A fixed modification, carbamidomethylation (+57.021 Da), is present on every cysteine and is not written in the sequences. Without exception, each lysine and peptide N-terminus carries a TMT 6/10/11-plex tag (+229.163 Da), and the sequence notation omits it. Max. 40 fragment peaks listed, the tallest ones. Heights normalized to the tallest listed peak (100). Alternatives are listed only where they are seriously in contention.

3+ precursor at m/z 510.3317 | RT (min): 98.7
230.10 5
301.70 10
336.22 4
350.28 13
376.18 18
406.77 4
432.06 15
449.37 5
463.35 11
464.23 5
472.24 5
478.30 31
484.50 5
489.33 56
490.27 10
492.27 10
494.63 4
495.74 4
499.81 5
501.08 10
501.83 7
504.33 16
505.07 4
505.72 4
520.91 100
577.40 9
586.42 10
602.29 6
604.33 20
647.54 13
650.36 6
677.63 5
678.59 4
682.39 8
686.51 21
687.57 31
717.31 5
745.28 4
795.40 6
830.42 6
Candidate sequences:
* LRAELLDLK (confident, 99%)
PTMs: only the fixed ones
Calculated monoisotopic mass: 1527.9754 Da
Matched intensity: 55%
Backbone bonds with an ion: 5 of 8
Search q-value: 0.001
Residues whose order the peaks leave open: L1-E4
Peak assignments: 350.28 b(4)^2 or y(4)-H2O^2; 376.18 y(1); 463.35 b(6)^2; 489.33 y(2); 490.27 y(2) 13C; 504.33 precursor-H2O^3; 520.91 b(7)^2; 577.40 b(8)^2; 586.42 y(3)-H2O; 604.33 y(3); 682.39 b(4)-NH3; 717.31 y(4); 830.42 y(5)

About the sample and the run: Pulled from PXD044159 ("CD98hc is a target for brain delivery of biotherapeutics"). The sample under study is from Homo sapiens. Proteins were subjected to digestion with trypsin. Instrument: Orbitrap Fusion; fragmentation: CID. Fragment m/z values are accurate only to about 0.5.